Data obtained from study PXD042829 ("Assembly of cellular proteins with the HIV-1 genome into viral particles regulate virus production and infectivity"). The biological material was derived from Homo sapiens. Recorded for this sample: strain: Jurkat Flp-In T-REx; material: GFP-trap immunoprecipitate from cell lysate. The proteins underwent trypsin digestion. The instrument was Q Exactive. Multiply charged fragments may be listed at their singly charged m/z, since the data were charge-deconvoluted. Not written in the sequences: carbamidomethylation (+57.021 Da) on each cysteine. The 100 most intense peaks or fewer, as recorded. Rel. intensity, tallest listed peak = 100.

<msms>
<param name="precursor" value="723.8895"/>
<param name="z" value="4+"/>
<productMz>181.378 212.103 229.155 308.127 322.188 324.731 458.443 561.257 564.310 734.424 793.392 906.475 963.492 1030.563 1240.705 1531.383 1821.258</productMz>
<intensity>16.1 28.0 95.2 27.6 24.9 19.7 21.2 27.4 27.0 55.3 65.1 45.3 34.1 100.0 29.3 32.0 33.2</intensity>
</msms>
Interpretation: [Gln->pyro-Glu]-QTVNRGPGLGSTQGQTIALPAQGLIEFR, very likely, 90%
Modified residues: cyclisation to pyroglutamate on the N-terminus; Calculated mass: 2891.5254 Da; Bonds covered: 7 of 27; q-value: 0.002; Species: Homo sapiens; Order taken from the database: Q1-G8, S11-L19, P20-Q22, G23-L24, I25-E26, F27-R28
Annotated peaks:
m/z 1030.563: y9
m/z 793.392: b8
m/z 734.424: y6
m/z 906.475: b9
m/z 963.492: b10
m/z 212.103: int(GPG)
m/z 564.310: y4
m/z 322.188: y2